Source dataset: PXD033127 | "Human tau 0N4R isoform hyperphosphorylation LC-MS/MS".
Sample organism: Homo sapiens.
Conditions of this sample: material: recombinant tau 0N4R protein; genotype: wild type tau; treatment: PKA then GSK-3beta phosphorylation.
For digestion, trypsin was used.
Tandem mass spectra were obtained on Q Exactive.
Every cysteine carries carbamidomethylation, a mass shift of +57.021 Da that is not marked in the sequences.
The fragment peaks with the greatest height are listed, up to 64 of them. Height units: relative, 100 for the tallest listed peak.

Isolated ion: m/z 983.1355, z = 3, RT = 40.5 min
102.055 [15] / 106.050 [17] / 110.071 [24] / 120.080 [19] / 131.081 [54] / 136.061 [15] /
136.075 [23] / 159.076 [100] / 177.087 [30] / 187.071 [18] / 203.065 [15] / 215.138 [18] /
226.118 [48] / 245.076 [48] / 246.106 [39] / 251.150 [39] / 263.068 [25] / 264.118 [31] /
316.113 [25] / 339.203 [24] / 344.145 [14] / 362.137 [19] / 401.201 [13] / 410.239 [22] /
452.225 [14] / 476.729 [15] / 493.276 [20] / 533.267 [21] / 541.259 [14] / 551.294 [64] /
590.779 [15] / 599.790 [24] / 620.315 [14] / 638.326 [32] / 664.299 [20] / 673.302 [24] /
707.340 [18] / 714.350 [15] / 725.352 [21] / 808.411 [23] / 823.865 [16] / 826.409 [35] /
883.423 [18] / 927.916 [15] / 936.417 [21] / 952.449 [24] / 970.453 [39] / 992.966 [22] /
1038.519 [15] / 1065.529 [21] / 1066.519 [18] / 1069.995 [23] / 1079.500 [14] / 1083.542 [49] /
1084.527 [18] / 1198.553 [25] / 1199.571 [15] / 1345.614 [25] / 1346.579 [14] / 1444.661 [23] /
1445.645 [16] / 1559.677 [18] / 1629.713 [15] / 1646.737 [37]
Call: HLSNVSSTGSIDM[Oxidation]VDSPQLATLADEVSAS, probability 99%
Modifications: oxidation on M13
Formula: C121H199N33O50S
Calculated monoisotopic mass: 2946.3764 Da
Precursor mass error: +2.8 ppm
Protein match: Microtubule-associated protein tau (MAPT, P10636)
Observed mass: 2946.385 Da
Fragment assignments:
102.055	imm E
106.050	y1
110.071	imm H
159.076	y2-H2O
177.087	y2
187.071	AD internal
203.065	DS internal
215.138	TL internal
226.118	PQ internal
245.076	DE internal
246.106	y3-H2O
251.150	b2
263.068	DM[Oxidation] internal
264.118	y3
316.113	ADE internal
339.203	PQL internal
344.145	DEV internal
362.137	DM[Oxidation]V internal
401.201	TLAD internal
410.239	PQLA internal
452.225	b4
476.729	b10-H2O++
533.267	b11-H2O++
551.294	b5
590.779	b12-H2O++
599.790	b12++
620.315	b6-H2O
638.326	b6
664.299	b13-H2O++
673.302	b13++
707.340	b7-H2O
725.352	b7
808.411	b8-H2O
823.865	b16++
826.409	b8
883.423	b9
927.916	b18-NH3++
936.417	b18++
952.449	b10-H2O
970.453	b10
992.966	b19++
1065.529	b11-H2O
1066.519	b11-NH3
1069.995	b21-H2O++
1083.542	b11
1198.553	b12
1345.614	b13
1444.661	b14
1559.677	b15
1629.713	b16-NH3
1646.737	b16